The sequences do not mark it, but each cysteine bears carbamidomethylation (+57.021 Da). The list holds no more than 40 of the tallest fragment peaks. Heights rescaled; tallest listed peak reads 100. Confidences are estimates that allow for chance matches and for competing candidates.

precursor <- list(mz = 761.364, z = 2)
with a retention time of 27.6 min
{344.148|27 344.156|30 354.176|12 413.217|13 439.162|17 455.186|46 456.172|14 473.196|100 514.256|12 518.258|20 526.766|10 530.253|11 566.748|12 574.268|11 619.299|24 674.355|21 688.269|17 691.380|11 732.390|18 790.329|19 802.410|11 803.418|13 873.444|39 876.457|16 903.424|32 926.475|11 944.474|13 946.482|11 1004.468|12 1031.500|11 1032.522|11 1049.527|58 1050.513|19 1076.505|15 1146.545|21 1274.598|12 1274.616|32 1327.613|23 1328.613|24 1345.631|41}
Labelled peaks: 518.258 y6; 619.299 y7 +T; 732.390 y8 +L; 1049.527 y11 +PGY; 344.156 b4; 473.196 b5 +E; 790.329 b8 +PGY; 903.424 b9 +L; 1004.468 b10 +T; 1146.545 b12 +AA; 1274.598 b13 +Q; 1345.631 b14 +A; 1031.500 y11-H2O; 455.186 b5-H2O; 456.172 b5-NH3; 1327.613 b14-H2O; 1328.613 b14-NH3
First choice: GSAQEPGYLTAAQAAS
Conf.: high
Modified residues: none
Calculated monoisotopic mass: 1520.7107 Da
Intensity explained: 58%
Backbone bonds with an ion: 8 of 15
Taxon: Caulobacter vibrioides
Cleavage: one end was not made by the enzyme
Order taken from the database: G1-Q4, P6-Y8, A15-S16

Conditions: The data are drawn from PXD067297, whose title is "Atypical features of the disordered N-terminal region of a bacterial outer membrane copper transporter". Sample origin: Caulobacter vibrioides NA1000. Sample conditions: strain: NA1000; medium: PYE. Digested with trypsin. Instrument = timsTOF Pro.